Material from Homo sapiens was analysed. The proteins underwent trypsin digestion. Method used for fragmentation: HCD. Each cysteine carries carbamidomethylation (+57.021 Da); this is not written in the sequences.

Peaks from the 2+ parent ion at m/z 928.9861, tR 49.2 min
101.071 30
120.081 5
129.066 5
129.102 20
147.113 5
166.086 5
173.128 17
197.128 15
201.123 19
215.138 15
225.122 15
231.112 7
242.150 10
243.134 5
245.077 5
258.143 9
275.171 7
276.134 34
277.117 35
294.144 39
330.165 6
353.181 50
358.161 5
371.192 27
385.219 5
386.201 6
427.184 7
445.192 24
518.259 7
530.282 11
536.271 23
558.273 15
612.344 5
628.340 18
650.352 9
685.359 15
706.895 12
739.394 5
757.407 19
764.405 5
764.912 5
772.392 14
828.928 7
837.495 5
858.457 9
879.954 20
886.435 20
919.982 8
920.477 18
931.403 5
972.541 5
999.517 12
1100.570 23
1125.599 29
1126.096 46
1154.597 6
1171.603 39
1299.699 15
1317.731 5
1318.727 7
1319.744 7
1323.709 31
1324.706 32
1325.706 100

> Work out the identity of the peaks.
101.071 Imm-Q
129.102 y(1)-H2O
147.113 y(1)
173.128 a(2)
201.123 b(2)
258.143 y(2)-NH3
275.171 y(2)
330.165 b(3)
358.161 int(LED)
385.219 y(3)-H2O
386.201 y(3)-NH3
427.184 b(4)-H2O
445.192 b(4)
530.282 a(5)
558.273 b(5)
628.340 y(6)
650.352 y(13)²⁺
685.359 y(7)
706.895 y(14)²⁺
739.394 b(7)-H2O
757.407 b(7)
764.405 y(15)²⁺
764.912 y(15)²⁺ iso1
772.392 y(8)
828.928 y(16)²⁺
858.457 b(8)
886.435 y(9)
919.982 parent-H2O²⁺
920.477 parent-NH3²⁺
999.517 y(10)
1100.570 y(11)
1154.597 b(11)-H2O
1171.603 y(12)
1299.699 y(13)

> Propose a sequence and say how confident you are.
SLEDLKATLNSGPGAQQK
Probability: 0.99
Close rivals: none in contention